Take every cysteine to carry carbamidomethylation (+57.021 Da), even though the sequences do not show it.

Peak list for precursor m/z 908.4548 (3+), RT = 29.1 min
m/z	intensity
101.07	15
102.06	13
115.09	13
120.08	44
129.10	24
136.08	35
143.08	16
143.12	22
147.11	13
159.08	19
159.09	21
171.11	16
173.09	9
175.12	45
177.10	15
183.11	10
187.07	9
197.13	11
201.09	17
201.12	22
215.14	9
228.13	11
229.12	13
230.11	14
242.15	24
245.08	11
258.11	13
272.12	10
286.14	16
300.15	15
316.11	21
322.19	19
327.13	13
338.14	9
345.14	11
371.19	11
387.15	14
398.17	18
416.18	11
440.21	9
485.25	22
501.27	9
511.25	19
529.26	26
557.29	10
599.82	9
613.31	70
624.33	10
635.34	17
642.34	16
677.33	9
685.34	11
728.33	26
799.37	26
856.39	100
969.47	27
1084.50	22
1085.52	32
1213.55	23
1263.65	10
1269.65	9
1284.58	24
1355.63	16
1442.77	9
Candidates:
1. SAADALLQSIDLAVAAEDLGADGAYFR (0.99)
Formula: C119H187N31O42
Monoisotopic mass: 2722.3450 Da
Mass error: -0.9 ppm
Backbone bonds with an ion: 19 of 26
Measured neutral mass: 2722.343 Da
Order not fixed by the main ion series: S1-A2, Q8-A13, G23-A24
Peak annotations:
* 101.07 = Q immonium
* 102.06 = E immonium
* 115.09 = AA-CO internal
* 120.08 = F immonium
* 136.08 = Y immonium
* 143.08 = AA internal
* 143.12 = AV-CO internal
* 159.08 = b(2)
* 171.11 = AV internal
* 173.09 = AE-CO internal
* 175.12 = y(1)
* 183.11 = SI-H2O internal
* 187.07 = AD internal
* 201.09 = AE internal
* 201.12 = SI internal
* 229.12 = ID internal
* 230.11 = b(3)
* 242.15 = LQ internal
* 245.08 = ED internal
* 258.11 = AAD internal
* 272.12 = AAE internal
* 286.14 = DLG internal
* 300.15 = DAL internal
* 316.11 = AED internal
* 322.19 = y(2)
* 327.13 = b(4)-H2O
* 345.14 = b(4)
* 371.19 = ADAL internal
* 387.15 = AAED internal
* 398.17 = b(5)-H2O
* 416.18 = b(5)
* 485.25 = y(3)
* 511.25 = b(6)-H2O
* 529.26 = b(6)
* 613.31 = y(5)
* 624.33 = b(7)-H2O
* 642.34 = b(7)
* 728.33 = y(6)
* 799.37 = y(7)
* 856.39 = y(8)
* 969.47 = y(9)
* 1084.50 = y(10)
* 1213.55 = y(11)
* 1269.65 = b(13)
* 1284.58 = y(12)
* 1355.63 = y(13)

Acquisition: The peptides result from digestion with trypsin. Acquired on Q Exactive HF with HCD.